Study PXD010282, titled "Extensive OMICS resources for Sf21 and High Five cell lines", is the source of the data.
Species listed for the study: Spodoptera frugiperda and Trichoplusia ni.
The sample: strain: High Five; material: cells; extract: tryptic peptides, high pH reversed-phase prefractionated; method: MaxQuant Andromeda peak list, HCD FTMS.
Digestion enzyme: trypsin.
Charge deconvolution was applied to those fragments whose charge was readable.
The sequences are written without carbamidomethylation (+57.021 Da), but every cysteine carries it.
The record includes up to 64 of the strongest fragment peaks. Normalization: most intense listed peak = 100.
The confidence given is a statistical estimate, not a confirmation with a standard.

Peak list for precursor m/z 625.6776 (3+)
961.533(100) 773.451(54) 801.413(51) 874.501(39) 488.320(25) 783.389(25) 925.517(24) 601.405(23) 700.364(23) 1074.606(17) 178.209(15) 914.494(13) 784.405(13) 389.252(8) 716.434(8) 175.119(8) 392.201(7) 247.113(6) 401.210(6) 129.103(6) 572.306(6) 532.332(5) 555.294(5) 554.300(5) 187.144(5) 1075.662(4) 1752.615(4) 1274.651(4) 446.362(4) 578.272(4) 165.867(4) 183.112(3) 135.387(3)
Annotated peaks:
175.119	y1 +R
389.252	y3 +IT
488.320	y4 +V
601.405	y5 +I
716.434	y6 +D
773.451	y7 +G
874.501	y8 +T
961.533	y9 +S
572.306	b6
700.364	b7 +Q
801.413	b8 +T
401.210	b8(2+)
914.494	b9 +L
183.112	b2-NH3
554.300	b6-H2O
392.201	b8-H2O(2+)
Leading candidate: KAEVGSQTLSTGDIVITR
Probability: 0.99
Modifications: none | Molecular formula: C79H139N23O29 | Theoretical neutral mass: 1874.0109 Da | Error: +0.0 ppm | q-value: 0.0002 | Protein match: Egalitarian protein homolog (LOC113506524, A0A7E5WY95) | Protein positions: 810-827 | Neutral mass: 1874.011 Da | Residues whose order the peaks leave open: K1-S6, I16-T17